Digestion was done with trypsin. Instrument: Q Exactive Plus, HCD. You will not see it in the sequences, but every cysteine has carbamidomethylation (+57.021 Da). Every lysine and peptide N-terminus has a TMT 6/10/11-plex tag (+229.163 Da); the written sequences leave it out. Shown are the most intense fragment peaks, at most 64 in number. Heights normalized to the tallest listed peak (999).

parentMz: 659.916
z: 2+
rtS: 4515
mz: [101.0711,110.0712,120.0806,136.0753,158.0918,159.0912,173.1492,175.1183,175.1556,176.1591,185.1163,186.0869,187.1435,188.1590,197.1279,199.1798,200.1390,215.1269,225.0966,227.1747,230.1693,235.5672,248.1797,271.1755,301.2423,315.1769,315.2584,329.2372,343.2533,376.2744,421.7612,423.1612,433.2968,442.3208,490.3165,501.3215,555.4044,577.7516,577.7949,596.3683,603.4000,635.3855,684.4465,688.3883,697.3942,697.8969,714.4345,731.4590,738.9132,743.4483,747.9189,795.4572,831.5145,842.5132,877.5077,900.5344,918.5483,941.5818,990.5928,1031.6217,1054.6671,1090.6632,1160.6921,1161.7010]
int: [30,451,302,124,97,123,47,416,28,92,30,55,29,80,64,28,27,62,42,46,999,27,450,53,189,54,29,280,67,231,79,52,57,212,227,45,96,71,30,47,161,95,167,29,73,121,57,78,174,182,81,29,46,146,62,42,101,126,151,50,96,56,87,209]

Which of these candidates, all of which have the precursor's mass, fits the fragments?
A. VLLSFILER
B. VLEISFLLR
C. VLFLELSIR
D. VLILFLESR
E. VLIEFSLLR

Option: E; peptide: VLIEFSLLR. Counting the matched b and y ions gives 6 for A, 9 for B, 7 for C, 6 for D and 11 for E.

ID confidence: 0.99
Annotated peaks: y(1) = 175.1183, y(5) = 635.3855, y(7) = 877.5077, y(8) = 990.5928, b(1) = 329.2372, b(2) = 442.3208, b(3) = 555.4044, b(4) = 684.4465, b(5) = 831.5145, b(6) = 918.5483, b(7) = 1031.6217, y(1)-17 = 158.0918, y(2)-17 = 271.1755, b(6)-18 = 900.5344, a(1) = 301.2423, immonium F = 120.0806, tag ion = 230.1693